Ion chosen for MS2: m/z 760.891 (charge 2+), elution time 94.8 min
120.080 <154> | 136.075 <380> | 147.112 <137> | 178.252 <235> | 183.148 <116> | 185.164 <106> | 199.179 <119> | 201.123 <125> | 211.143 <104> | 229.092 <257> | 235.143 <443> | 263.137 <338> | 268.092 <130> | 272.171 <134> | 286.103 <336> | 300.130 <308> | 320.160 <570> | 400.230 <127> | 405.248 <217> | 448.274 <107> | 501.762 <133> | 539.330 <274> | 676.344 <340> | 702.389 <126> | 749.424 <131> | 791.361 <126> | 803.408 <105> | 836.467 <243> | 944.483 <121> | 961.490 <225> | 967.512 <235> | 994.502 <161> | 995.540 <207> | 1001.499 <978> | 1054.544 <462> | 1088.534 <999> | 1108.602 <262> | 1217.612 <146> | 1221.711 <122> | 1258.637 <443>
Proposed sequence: VYGISPLDFEQPR [99%]
Molecular formula: C70H105N17O21
Monoisotopic mass: 1519.7671 Da
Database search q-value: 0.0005
Measured neutral mass: 1519.767 Da
Peptide ends: one end was not made by the enzyme
Stretches of unproven order: V1-Y2, P6-L7, F9-E10, P12-R13
Fragment matches:
120.080 <154> = immonium F | 136.075 <380> = immonium Y | 147.112 <137> = unknown | 178.252 <235> = unknown | 183.148 <116> = int. PL-CO | 185.164 <106> = unknown | 199.179 <119> = unknown | 201.123 <125> = int. IS | 211.143 <104> = int. PL | 229.092 <257> = unknown | 235.143 <443> = a2 | 263.137 <338> = b2 | 268.092 <130> = unknown | 272.171 <134> = y2 | 286.103 <336> = unknown | 300.130 <308> = unknown | 320.160 <570> = b3 | 400.230 <127> = y3 | 405.248 <217> = unknown | 448.274 <107> = unknown | 501.762 <133> = unknown | 539.330 <274> = unknown | 676.344 <340> = y5 | 702.389 <126> = unknown | 749.424 <131> = unknown | 791.361 <126> = y6 | 803.408 <105> = unknown | 836.467 <243> = unknown | 944.483 <121> = unknown | 961.490 <225> = unknown | 967.512 <235> = unknown | 994.502 <161> = unknown | 995.540 <207> = unknown | 1001.499 <978> = y8 | 1054.544 <462> = unknown | 1088.534 <999> = y9 | 1108.602 <262> = unknown | 1217.612 <146> = unknown | 1221.711 <122> = unknown | 1258.637 <443> = y11

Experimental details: The sample: organism: Saccharomyces cerevisiae. Protease for the digest: trypsin. Fragmentation mode: HCD.